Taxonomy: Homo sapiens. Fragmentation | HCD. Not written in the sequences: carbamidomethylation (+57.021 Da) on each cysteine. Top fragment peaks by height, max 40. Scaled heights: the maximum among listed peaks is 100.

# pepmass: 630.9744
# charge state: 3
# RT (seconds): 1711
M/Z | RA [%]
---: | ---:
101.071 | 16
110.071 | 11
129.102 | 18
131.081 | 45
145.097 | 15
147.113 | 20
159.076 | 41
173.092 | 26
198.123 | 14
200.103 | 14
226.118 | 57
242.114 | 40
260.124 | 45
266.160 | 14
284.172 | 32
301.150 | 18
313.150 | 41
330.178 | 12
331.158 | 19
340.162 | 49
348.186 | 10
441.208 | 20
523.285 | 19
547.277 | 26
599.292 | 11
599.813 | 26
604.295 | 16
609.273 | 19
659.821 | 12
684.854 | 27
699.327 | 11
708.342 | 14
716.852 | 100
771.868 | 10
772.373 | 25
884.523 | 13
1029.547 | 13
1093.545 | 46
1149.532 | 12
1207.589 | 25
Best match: SATAQPQNPDM[Oxidation]THVIHK [99%]
Modifications: oxidation on M11; Error: -2.1 ppm; Cleavages seen: 8 of 16; From protein: Endoplasmic reticulum-Golgi intermediate compartment protein 1 (ERGIC1, Q969X5); Taxon: Homo sapiens; Residues whose order the peaks leave open: S1-A2, P6-Q7, P9-I15
Explained peaks: 101.07 imm. Q; 110.07 imm. H; 129.10 y1-H2O; 131.08 a2; 145.10 int(AT-CO); 147.11 y1; 159.08 b2; 173.09 int(AT); 198.12 int(QP-CO); 200.10 int(AQ); 226.12 int(QP); 242.11 b3-H2O; 260.12 b3; 266.16 y2-H2O; 284.17 y2; 301.15 int(TAQ); 313.15 b4-H2O; 331.16 b4; 340.16 int(PQN); 441.21 b5-H2O; 547.28 y9 2+; 604.30 y10 2+; 684.85 y12-CH4SO 2+; 708.34 y12-NH3 2+; 716.85 y12 2+; 772.37 y13-NH3 2+; 1029.55 y9-CH4SO; 1093.55 y9; 1207.59 y10